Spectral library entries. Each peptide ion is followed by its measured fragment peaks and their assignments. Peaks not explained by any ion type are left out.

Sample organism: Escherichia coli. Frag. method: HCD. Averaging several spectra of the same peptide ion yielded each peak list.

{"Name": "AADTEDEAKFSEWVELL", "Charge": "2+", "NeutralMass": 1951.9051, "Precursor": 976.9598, "peakList": {"143.083": [0.09, "b2"], "159.093": [1.00, "imm(W)"], "201.125": [0.07, "int(VE-CO)"], "215.141": [0.19, "int(EL-CO)"], "225.125": [0.06, "int(EL-H2O)"], "229.120": [0.22, "int(VE)"], "243.136": [0.15, "int(EL)"], "245.188": [0.31, "y2"], "258.110": [0.11, "b3"], "258.162": [0.10, "int(WV-CO)"], "286.157": [0.09, "int(WV)"], "342.208": [0.06, "int(VEL)"], "356.221": [0.06, "y3-H2O"], "359.159": [0.09, "b4"], "403.165": [0.06, "int(SEW)"], "470.193": [0.08, "b5-H2O"], "488.201": [0.09, "b5"], "603.224": [0.07, "b6"], "714.263": [0.06, "b7-H2O"], "731.811": [0.05, "b13-H2O^2"], "732.272": [0.13, "b7"], "740.820": [0.15, "b13^2"], "785.295": [0.07, "b8-H2O"], "790.355": [0.08, "b14^2"], "803.309": [0.16, "b8"], "848.419": [0.06, "y14^2"], "854.881": [0.05, "b15^2"], "931.407": [0.08, "b9"], "1060.454": [0.06, "b10-H2O"], "1078.473": [0.13, "b10"], "1165.505": [0.10, "b11"], "1276.540": [0.11, "b12-H2O"], "1294.554": [0.48, "b12"], "1480.634": [0.16, "b13"], "1579.706": [0.07, "b14"], "1708.743": [0.08, "b15"]}}
Confidence: 99%

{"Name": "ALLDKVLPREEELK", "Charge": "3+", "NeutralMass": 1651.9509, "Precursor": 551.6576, "peakList": {"129.102": [0.79, "y1-H2O"], "130.086": [0.27, "y1-NH3"], "147.113": [0.44, "y1"], "157.133": [1.00, "a2"], "183.149": [0.06, "int(LP-CO)"], "185.128": [0.51, "b2"], "199.180": [0.32, "int(LL-CO)"], "201.123": [0.09, "int(LD-CO)"], "211.144": [0.04, "int(LP)"], "227.175": [0.10, "int(LL)"], "229.118": [0.07, "int(LD)"], "242.186": [0.05, "y2-H2O"], "244.128": [0.11, "int(DK)"], "260.196": [0.37, "y2"], "343.198": [0.08, "int(DKV)"], "357.214": [0.05, "int(LDK)"], "413.239": [0.04, "b4"], "452.588": [0.06, "y11^3"], "490.284": [0.25, "y12^3"], "507.284": [0.09, "y8^2"], "527.978": [0.19, "y13^3"], "556.818": [0.17, "y9^2"], "620.866": [0.36, "y10^2"], "641.283": [0.06, "int(PREEE)"], "678.378": [0.58, "y11^2"], "697.388": [0.22, "b12^2"], "725.915": [0.05, "y12-H2O^2"], "726.405": [0.06, "y12-NH3^2"], "734.921": [0.66, "y12^2"], "753.929": [0.05, "b13^2"], "791.464": [0.06, "y13^2"], "900.474": [0.23, "y7"], "1013.556": [0.18, "y8"], "1112.626": [0.12, "y9"]}}
Confidence: 99%

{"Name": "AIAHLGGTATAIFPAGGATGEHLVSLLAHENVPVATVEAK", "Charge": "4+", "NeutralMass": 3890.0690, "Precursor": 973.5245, "peakList": {"110.072": [0.25, "imm(H)"], "120.081": [0.91, "imm(F)"], "129.103": [0.12, "y1-H2O"], "147.113": [0.11, "y1"], "169.098": [0.10, "int(PA)"], "218.150": [0.24, "y2"], "226.119": [0.12, "int(PAG)"], "283.141": [0.08, "int(PAGG)"], "329.182": [0.09, "y3-H2O"], "347.193": [0.11, "y3"], "365.230": [0.10, "a4"], "393.225": [0.25, "b4"], "438.241": [0.39, "b10-H2O^2"], "446.262": [0.09, "y4"], "447.245": [0.17, "b10^2"], "473.760": [0.50, "b11-H2O^2"], "478.315": [0.10, "a5"], "482.765": [0.22, "b11^2"], "506.310": [0.28, "b5"], "539.308": [0.09, "b12^2"], "547.310": [0.13, "y5"], "618.347": [0.15, "y6"], "647.344": [0.12, "y12^2"], "721.401": [0.11, "b8"], "792.437": [0.16, "b9"], "814.468": [0.82, "y8"], "833.779": [0.09, "y25^3"], "875.475": [0.24, "b10-H2O"], "889.810": [0.58, "y27^3"], "927.487": [0.17, "y38^4"], "938.832": [0.20, "y28^3"], "946.512": [0.43, "b11-H2O"], "964.523": [1.00, "b11"], "1001.517": [0.09, "b22^2"], "1027.580": [0.18, "y10"], "1077.609": [0.94, "b12"], "1107.101": [0.09, "y21^2"], "1107.602": [0.14, "y21^2+i"], "1156.623": [0.18, "y11"], "1157.626": [0.23, "y22^2"], "1221.656": [0.10, "y24^2"], "1224.676": [0.57, "b13"], "1250.166": [0.25, "y25^2"], "1285.686": [0.18, "y26^2"], "1293.681": [0.16, "y12"], "1325.208": [0.10, "y27-H2O^2"], "1325.706": [0.18, "y27-NH3^2"], "1334.212": [1.00, "y27^2"], "1364.719": [0.13, "y13"], "1407.747": [0.17, "y28^2"], "1677.921": [0.09, "y16"]}}
Confidence: 99%

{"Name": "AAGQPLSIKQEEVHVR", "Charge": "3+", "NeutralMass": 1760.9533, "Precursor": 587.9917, "peakList": {"101.071": [0.16, "imm(Q)"], "110.072": [0.08, "imm(H)"], "115.087": [0.29, "a2"], "129.066": [0.07, "int(AG)"], "143.082": [0.38, "b2"], "175.119": [0.18, "y1"], "183.150": [0.08, "int(PL-CO)"], "186.088": [0.17, "int(GQ)"], "200.103": [0.06, "b3"], "211.144": [0.08, "int(PL)"], "257.124": [0.08, "int(AGQ)"], "298.176": [0.08, "int(PLS)"], "328.161": [0.08, "b4"], "411.249": [0.08, "y3"], "510.316": [0.05, "y4"], "512.780": [0.05, "y8^2"], "569.328": [0.05, "y9^2"], "612.839": [0.16, "y10^2"], "639.359": [0.06, "y5"], "669.379": [0.08, "y11^2"], "717.906": [1.00, "y12^2"], "768.398": [0.08, "y6"], "773.422": [0.05, "y13-NH3^2"], "801.932": [0.04, "y14-NH3^2"], "810.448": [0.17, "y14^2"], "845.963": [0.04, "y15^2"], "896.459": [0.17, "y7"], "1024.555": [0.14, "y8"], "1224.667": [0.06, "y10"]}}
Confidence: 99%